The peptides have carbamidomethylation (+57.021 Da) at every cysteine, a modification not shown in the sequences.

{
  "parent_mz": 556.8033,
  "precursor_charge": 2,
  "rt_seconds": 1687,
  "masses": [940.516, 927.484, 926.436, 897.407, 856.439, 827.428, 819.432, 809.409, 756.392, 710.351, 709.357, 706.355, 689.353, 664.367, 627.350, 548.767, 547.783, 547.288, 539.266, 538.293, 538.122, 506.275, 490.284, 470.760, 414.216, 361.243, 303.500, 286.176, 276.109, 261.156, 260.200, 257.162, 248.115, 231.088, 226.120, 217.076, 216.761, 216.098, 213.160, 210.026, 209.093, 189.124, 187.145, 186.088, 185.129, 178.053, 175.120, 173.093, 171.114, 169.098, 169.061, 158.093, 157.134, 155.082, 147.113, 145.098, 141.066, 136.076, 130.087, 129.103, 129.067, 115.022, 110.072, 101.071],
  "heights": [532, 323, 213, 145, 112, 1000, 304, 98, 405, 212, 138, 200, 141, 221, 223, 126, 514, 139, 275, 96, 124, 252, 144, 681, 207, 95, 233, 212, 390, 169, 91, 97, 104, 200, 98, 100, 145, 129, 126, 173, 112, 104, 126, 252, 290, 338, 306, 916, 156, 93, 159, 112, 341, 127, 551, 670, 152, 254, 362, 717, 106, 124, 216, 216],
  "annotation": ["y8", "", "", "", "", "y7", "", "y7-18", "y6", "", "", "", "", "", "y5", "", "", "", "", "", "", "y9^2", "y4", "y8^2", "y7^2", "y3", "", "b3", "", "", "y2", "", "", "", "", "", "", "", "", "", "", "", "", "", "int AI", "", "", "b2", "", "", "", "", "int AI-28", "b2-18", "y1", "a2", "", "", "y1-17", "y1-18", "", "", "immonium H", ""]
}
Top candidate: TAIAEHETLK (confidence 0.99)
PTMs: none
Calculated monoisotopic mass: 1111.5873 Da
Error: +4.2 ppm
Bond coverage: 9 of 9

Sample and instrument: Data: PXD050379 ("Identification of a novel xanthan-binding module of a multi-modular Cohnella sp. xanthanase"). This sample is of Cohnella sp. origin. Experimental condition: strain: 56 VKM B-36720; genome: JAZDQE000000000; material: culture supernatant (secretome); extract: in-gel tryptic digest. Digested with trypsin. The mass spectrometer used was Q Exactive HF, with HCD as the fragmentation method.